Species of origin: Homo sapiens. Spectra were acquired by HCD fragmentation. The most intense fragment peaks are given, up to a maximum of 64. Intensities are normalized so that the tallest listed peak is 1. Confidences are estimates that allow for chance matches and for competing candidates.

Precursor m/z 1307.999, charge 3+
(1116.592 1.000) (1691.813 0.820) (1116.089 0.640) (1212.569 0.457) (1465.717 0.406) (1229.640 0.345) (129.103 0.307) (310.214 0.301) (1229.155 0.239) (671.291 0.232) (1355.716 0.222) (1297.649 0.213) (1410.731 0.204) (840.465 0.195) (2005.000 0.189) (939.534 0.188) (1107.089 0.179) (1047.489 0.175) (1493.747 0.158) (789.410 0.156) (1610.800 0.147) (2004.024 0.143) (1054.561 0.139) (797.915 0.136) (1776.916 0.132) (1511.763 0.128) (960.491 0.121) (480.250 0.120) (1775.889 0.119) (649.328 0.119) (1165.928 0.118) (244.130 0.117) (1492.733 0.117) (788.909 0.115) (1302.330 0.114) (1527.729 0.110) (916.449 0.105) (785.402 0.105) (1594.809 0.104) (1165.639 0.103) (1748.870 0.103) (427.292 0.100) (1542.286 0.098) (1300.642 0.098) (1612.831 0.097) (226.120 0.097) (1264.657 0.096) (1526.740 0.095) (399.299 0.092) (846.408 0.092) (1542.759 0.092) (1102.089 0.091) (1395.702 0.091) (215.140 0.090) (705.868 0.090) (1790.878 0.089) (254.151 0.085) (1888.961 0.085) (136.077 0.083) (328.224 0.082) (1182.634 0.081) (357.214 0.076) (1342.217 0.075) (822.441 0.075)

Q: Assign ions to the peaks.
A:
y5: 671.291
y10: 1212.569
y13 +PGV: 1465.717
y15 +PE: 1691.813
y15²⁺: 846.408
y16 +V: 1790.878
b2 +LT: 215.140
b3 +L: 328.224
b4 +V: 427.292
b7 +FEH: 840.465
b8 +V: 939.534
b9 +D: 1054.561
b10 +Q: 1182.634
b11 +D: 1297.649
b11²⁺: 649.328
b12 +L: 1410.731
b12²⁺: 705.868
b13 +T: 1511.763
b14 +T: 1612.831
b15 +Y: 1775.889
b16 +L: 1888.961
b17 +D: 2004.024
b19²⁺ +KV: 1116.089
b24²⁺: 1355.716
b3-H2O: 310.214
b14-H2O: 1594.809
b14-H2O²⁺: 797.915
b19-H2O²⁺: 1107.089
a4: 399.299
precursor-NH3³⁺: 1302.330
int(DK): 244.130
int(PGV): 254.151
int(LDK): 357.214
int(PEPGV): 480.250
imm(Y): 136.077
b19²⁺+i: 1116.592

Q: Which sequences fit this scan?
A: LTLVFEHVDQDLTTYLDKVPEPGVPTETIKDMMF
How sure: very strong, 99%
Also possible: n/a